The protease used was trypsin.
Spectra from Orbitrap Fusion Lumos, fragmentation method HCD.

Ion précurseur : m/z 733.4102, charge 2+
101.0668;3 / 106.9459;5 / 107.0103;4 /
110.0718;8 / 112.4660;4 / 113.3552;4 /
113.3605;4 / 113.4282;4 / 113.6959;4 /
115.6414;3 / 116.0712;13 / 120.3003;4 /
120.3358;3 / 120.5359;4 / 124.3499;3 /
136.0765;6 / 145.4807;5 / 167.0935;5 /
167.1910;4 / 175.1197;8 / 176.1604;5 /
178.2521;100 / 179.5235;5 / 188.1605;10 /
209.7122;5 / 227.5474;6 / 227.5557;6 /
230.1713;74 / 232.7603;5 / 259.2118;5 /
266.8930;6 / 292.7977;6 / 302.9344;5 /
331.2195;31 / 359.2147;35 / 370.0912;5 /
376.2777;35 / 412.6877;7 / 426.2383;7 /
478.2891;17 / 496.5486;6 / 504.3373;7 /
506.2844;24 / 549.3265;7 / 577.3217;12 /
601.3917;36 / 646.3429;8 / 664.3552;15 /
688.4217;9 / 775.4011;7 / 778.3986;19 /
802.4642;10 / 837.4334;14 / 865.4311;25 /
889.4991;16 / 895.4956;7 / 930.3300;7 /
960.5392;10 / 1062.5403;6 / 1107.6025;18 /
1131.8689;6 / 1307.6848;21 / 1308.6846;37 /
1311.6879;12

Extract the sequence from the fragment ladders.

The precursor ion (m/z 733.4102, charge 2+) has a neutral mass of 1464.806 Da.

The y ions, taken from the C-terminus, build up from water plus a proton (19.018):
y1 376.2777: +357.2599 = K(+229.16)
y2 504.3373: +128.0596 = Q
y3 601.3917: +97.0544 = P
y4 688.4217: +87.0300 = S
y(n) 802.4642: +114.0425 = a mass that would fit N, or G + G
y(n) 889.4991: +87.0349 = S
y(n) 960.5392: +71.0401 = A
y(n) 1107.6025: +147.0633 = F
Gap between the last y ion and the whole peptide (MH+): 358.21 = a mass that would fit E, after taking off the terminal +229.16

The b ladder begins at 1.007 (a proton) and is read from the N-terminus:
b1 359.2147: +358.2074 = a mass that would fit E, after taking off the terminal +229.16
b2 506.2844: +147.0697 = F
b3 577.3217: +71.0373 = A
b4 664.3552: +87.0335 = S
b(n) 778.3986: +114.0434 = a mass that would fit N, or G + G
b(n) 865.4311: +87.0325 = S
End of the b ladder to MH+ - H2O: 582.37 = a gap of unknown composition

Combined: (358.2074 Da)FAS(114.0434 Da)SPQK(tmt). These steps give only the mass of each gap.

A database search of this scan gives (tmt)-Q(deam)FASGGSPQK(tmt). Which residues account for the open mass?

358.2074: (tmt)-Q(deam), 358.206 by calculation
114.0434: GG, 114.043 by calculation
Its calculated mass is 1464.798 Da, and the precursor gives 1464.806.

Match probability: 0.99
Fragment assignments:
230.1713,cleaved tag
601.3917,y_3
359.2147,b_1
376.2777,y_1
331.2195,a_1
865.4311,b_7
506.2844,b_2
778.3986,b_6
1107.6025,y_9
478.2891,a_2
889.4991,y_7
664.3552,b_4
837.4334,a_7
577.3217,b_3
960.5392,y_8
802.4642,y_6
688.4217,y_4
646.3429,b_4-H2O
504.3373,y_2
549.3265,a_3